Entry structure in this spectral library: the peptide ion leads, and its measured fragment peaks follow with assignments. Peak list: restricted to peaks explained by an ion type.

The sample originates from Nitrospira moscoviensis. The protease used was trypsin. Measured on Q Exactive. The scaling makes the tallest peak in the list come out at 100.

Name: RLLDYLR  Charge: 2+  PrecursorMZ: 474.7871
  86.097 | 100 L/I immonium
  112.087 | 20 R-NH3 immonium
  136.076 | 22 Y immonium
  157.109 | 12 y1-H2O+
  158.093 | 16 y1-NH3+
  175.119 | 76 y1+
  249.160 | 4 int. YL-CO
  253.167 | 5 b2-NH3+
  271.176 | 7 y2-NH3+
  277.157 | 2 int. YL
  288.204 | 5 y2+
  383.276 | 4 b3+
  434.242 | 2 y3-NH3+
  451.267 | 41 y3+
  466.273 | 22 prec-NH3++
  481.278 | 15 b4-NH3+
  498.305 | 51 b4+
  566.295 | 5 y4+
  644.344 | 5 b5-NH3+
  661.368 | 19 b5+
  679.380 | 10 y5+
  746.457 | 8 a6+
  774.452 | 7 b6+
  792.464 | 8 y6+
Probability: 99%